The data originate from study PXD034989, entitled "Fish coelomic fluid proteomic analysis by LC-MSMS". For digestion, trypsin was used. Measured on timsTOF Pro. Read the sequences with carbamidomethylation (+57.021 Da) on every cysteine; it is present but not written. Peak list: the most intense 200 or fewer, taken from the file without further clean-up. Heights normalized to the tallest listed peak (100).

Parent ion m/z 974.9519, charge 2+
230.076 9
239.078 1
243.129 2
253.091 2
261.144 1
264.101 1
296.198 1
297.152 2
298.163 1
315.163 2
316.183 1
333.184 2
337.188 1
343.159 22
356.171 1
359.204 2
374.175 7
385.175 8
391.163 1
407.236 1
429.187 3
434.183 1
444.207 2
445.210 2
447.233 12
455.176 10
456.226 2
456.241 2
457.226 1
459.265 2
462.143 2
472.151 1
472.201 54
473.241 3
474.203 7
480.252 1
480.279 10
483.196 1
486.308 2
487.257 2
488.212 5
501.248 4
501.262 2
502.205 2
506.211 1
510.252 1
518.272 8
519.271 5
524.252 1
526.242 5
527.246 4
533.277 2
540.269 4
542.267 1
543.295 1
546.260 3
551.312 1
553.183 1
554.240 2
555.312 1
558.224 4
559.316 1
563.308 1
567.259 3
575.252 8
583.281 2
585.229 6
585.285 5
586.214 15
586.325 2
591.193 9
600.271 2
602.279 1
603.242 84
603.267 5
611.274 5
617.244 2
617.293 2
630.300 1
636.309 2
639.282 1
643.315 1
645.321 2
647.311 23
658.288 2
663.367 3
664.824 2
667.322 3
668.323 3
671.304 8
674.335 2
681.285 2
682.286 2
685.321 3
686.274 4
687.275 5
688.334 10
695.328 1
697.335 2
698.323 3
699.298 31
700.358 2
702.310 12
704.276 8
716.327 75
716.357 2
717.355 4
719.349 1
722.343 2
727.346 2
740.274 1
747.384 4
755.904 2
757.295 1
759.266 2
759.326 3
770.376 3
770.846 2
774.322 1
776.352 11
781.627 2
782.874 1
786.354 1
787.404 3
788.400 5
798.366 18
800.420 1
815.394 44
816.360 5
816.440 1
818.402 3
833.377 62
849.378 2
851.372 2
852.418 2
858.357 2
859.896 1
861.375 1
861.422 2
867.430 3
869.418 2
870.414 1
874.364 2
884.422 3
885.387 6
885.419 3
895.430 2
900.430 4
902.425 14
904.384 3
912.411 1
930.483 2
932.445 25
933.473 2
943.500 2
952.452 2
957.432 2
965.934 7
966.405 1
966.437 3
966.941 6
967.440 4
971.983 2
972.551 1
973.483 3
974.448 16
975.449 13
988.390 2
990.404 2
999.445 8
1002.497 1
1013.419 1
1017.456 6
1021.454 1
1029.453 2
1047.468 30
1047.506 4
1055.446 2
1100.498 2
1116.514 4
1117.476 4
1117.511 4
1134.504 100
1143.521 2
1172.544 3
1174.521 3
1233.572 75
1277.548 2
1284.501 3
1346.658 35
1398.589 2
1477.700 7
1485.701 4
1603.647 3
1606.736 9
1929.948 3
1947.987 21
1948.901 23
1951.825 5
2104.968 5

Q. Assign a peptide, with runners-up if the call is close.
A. DNIEMIVSDVGEEANWK
Est. probability: 0.99
Alternatives: none

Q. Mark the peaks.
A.
  230.076 b2+
  315.163 a3+
  343.159 b3+
  374.175 internal IEM
  444.207 a4+
  447.233 y3+
  455.176 b4-NH3+
  472.201 b4+
  473.241 internal EMIV
  487.257 internal IEMI
  488.212 internal NIEM
  501.248 y4-NH3+
  518.272 y4+
  519.271 y4+ 13C
  585.229 b5-H2O+
  586.214 b5-NH3+
  603.242 b5+
  617.293 y11++
  647.311 y5+
  664.824 y12-H2O++
  688.334 a6+
  698.323 b6-H2O+
  699.298 b6-NH3+
  716.327 b6+
  759.326 y6-NH3+
  776.352 y6+
  787.404 a7+
  798.366 b7-NH3+
  815.394 b7+
  816.360 y7-NH3+
  833.377 y7+
  884.422 b8-H2O+
  885.387 b8-NH3+
  885.419 b8-H2O+ 13C
  902.425 b8+
  932.445 y8+
  965.934 prec-H2O++
  966.437 prec-H2O++ 13C
  966.941 prec-H2O++ 13C2
  967.440 prec-H2O++ 13C3
  999.445 b9-H2O+
  1017.456 b9+
  1029.453 y9-H2O+
  1047.468 y9+
  1116.514 b10+
  1117.476 y10-NH3+
  1117.511 b10+ 13C
  1134.504 y10+
  1233.572 y11+
  1346.658 y12+
  1477.700 y13+
  1606.736 y14+
  1948.901 prec+